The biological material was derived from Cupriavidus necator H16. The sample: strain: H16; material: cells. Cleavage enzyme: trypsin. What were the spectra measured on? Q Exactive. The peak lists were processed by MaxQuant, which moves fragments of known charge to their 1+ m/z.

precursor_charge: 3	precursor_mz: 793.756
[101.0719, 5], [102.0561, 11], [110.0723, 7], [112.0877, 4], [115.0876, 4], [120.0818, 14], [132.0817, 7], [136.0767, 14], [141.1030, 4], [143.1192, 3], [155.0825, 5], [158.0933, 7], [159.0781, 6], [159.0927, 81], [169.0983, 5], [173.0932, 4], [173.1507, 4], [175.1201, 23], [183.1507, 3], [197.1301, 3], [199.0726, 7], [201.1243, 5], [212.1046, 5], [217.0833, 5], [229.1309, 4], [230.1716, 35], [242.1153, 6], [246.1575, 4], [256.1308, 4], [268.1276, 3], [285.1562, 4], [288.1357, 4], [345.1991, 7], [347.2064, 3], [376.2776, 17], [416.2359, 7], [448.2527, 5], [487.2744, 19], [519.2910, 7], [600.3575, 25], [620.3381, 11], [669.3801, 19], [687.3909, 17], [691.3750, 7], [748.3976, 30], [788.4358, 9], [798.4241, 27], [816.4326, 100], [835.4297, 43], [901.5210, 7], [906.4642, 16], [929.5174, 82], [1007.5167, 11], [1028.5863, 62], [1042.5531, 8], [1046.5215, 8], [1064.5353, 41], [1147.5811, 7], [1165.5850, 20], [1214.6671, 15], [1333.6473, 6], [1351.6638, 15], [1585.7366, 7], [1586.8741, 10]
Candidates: {"[TMT6plex]-DAALSELVWTGTASGATATTAR": "strong, 90%"}
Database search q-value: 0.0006 | Source protein: Hypothetical secreted protein containing a LysM domain (H16_B2196, Q0JZ46) | Protein positions: 300-321 | Measured neutral mass: 2378.246 Da | Order not shown by the fragments: none
Fragment assignments: 102.0561 is imm. E; 112.0877 is imm. R-NH3; 155.0825 is int. TA-H2O; 158.0933 is y1-NH3; 159.0781 is int. TG; 159.0927 is imm. W; 173.0932 is int. TA; 175.1201 is y1; 199.0726 is int. SE-H2O; 201.1243 is int. LS; 217.0833 is int. SE; 229.1309 is y2-NH3; 230.1716 is cleaved tag; 246.1575 is y2; 288.1357 is int. WT; 345.1991 is b1; 347.2064 is y3; 416.2359 is b2; 448.2527 is y4; 487.2744 is b3; 519.2910 is y5; 600.3575 is b4; 620.3381 is y6; 669.3801 is b5-H2O; 687.3909 is b5; 691.3750 is y7; 748.3976 is y8; 788.4358 is a6; 798.4241 is b6-H2O; 816.4326 is b6; 835.4297 is y9; 901.5210 is a7; 906.4642 is y10; 929.5174 is b7; 1007.5167 is y11; 1028.5863 is b8; 1046.5215 is y12-H2O; 1064.5353 is y12; 1147.5811 is y13-H2O; 1165.5850 is y13; 1214.6671 is b9; 1333.6473 is y14-H2O; 1351.6638 is y14